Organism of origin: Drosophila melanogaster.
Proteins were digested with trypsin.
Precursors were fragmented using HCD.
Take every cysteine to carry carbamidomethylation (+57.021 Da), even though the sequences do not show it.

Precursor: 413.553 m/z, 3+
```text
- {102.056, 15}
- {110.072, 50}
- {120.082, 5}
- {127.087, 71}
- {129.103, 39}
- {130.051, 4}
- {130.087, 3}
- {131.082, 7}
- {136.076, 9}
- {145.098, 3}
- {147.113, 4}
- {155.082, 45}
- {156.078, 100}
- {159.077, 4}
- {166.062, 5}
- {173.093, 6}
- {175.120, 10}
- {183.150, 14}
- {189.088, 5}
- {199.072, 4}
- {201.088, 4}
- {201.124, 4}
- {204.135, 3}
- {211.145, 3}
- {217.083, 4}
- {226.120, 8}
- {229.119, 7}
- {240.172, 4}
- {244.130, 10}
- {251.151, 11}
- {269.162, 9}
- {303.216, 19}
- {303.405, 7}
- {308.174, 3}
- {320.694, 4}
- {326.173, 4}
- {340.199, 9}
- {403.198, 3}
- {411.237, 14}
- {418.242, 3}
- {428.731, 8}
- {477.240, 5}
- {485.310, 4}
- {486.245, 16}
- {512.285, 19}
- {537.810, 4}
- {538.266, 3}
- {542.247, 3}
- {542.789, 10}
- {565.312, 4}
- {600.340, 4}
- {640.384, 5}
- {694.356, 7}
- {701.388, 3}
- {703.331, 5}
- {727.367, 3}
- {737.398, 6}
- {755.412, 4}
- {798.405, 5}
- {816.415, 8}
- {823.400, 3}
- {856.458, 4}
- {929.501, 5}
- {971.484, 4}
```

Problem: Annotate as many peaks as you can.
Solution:
110.07  immonium H
127.09  a2
145.10  int(TA-CO)
155.08  b2
156.08  y1
173.09  int(TA)
183.15  int(PI-CO)
189.09  int(DT-CO)
199.07  int(DT-H2O)
201.12  int(ID-CO)
211.15  int(PI)
217.08  int(DT)
229.12  int(ID)
240.17  a3
244.13  int(DK)
251.15  y2-H2O
269.16  y2
320.69  y6^2
326.17  int(PID)
340.20  y3
411.24  y4
428.73  y8^2
486.25  y9^2
512.29  y5
542.25  int(PIDTD)
542.79  y10^2
640.38  y6
727.37  b7
737.40  y7-H2O
755.41  y7
856.46  y8
971.48  y9

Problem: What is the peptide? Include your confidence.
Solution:
1. GPIDTDKTAAIH 99%